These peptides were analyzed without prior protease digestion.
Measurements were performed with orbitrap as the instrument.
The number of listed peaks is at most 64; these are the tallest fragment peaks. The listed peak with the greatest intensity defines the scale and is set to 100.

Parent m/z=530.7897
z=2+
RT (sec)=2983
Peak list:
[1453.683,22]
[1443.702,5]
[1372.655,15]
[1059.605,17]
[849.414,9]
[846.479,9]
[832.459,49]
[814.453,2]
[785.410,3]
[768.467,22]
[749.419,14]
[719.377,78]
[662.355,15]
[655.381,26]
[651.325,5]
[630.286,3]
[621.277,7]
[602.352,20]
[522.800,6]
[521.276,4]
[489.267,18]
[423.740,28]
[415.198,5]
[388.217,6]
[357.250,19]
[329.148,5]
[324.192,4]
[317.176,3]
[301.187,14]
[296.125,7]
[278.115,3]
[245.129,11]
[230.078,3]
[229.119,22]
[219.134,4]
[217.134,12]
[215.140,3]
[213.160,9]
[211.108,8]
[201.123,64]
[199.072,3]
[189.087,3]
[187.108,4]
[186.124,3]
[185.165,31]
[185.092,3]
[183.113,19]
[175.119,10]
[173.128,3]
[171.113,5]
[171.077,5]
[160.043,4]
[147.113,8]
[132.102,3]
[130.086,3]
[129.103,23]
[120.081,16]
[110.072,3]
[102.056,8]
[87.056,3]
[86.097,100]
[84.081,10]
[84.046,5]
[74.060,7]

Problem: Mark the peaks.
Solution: y1 +K 147.113 | y3 +PL 357.250 | y6 +GM(ox)T 662.355 | y7 +G 719.377 | y8 +L 832.459 | b2 +EV 229.119 | y1-18 129.103 | y1-17 130.086 | y7-64 655.381 | y8-64 768.467 | y8-18 814.453 | b2-18 211.108 | b3-18 324.192 | a1 102.056 | a2 201.123 | internal LG 171.113 | internal VL-28 185.165 | internal VL 213.160 | immonium T 74.060 | immonium E-18 84.046 | immonium K-17 84.081 | immonium L/I 86.097

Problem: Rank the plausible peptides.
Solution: EVLGGM(ox)TPLK 99%

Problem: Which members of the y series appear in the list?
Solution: y1, y3, y6, y7 and y8.